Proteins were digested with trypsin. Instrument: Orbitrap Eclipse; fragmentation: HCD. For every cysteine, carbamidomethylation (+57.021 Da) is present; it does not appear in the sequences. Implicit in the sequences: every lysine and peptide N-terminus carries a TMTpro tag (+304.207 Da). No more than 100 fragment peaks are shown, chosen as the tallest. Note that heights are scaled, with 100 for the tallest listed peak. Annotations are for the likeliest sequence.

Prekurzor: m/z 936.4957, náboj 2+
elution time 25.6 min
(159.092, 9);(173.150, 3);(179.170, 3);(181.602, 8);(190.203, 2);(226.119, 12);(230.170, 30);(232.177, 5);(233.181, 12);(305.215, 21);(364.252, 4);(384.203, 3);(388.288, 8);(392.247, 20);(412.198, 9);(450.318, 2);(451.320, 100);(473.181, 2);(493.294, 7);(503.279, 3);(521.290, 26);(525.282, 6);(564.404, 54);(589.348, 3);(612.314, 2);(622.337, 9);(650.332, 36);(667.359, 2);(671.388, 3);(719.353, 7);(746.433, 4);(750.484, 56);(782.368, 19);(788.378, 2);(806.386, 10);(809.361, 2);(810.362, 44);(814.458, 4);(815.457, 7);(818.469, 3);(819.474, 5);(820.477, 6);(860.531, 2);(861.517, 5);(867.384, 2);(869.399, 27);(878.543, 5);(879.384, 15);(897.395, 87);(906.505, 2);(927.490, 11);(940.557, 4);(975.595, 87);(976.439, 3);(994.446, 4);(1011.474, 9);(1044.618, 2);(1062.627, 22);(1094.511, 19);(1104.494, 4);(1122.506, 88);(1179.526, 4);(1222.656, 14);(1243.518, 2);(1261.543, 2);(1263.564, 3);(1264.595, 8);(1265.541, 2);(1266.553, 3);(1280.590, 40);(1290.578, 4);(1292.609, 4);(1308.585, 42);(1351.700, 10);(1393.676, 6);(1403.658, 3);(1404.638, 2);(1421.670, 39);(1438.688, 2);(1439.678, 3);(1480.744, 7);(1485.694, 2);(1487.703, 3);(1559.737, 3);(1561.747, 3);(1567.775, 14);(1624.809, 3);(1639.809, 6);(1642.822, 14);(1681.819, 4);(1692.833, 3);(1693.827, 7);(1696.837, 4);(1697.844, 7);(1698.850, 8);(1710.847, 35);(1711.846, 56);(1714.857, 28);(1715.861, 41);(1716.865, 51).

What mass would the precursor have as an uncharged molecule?
A neutral mass of 1870.977 Da follows from (m/z − 1.00728) × 2.

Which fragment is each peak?
451.320: y1+ +K, 564.404: y2+ +L, 750.484: y3+ +W, 878.543: y4+ +Q, 975.595: y5+ +P, 1062.627: y6+ +S, 1222.656: y7+ +C, 1351.700: y8+ +E, 1480.744: y9+ +E, 392.247: b1+ +S, 521.290: b2+ +E, 650.332: b3+ +E, 810.362: b4+ +C, 897.395: b5+ +S, 994.446: b6+ +P, 1122.506: b7+ +Q, 1308.585: b8+ +W, 1421.670: b9+ +L, 860.531: y4-H2O+, 861.517: y4-NH3+, 1044.618: y6-H2O+, 503.279: b2-H2O+, 879.384: b5-H2O+, 976.439: b6-H2O+, 1104.494: b7-H2O+, 1290.578: b8-H2O+, 1403.658: b9-H2O+, 1404.638: b9-NH3+, 364.252: a1+, 493.294: a2+, 622.337: a3+, 782.368: a4+, 869.399: a5+, 1094.511: a7+, 1280.590: a8+, 1393.676: a9+, 927.490: parent-H2O++, 226.119: int(PQ), 412.198: int(PQW), 473.181: int(CSPQ), 525.282: int(PQWL), 159.092: imm W, 305.215: tag ion

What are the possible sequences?
SEECSPQWLK - 99%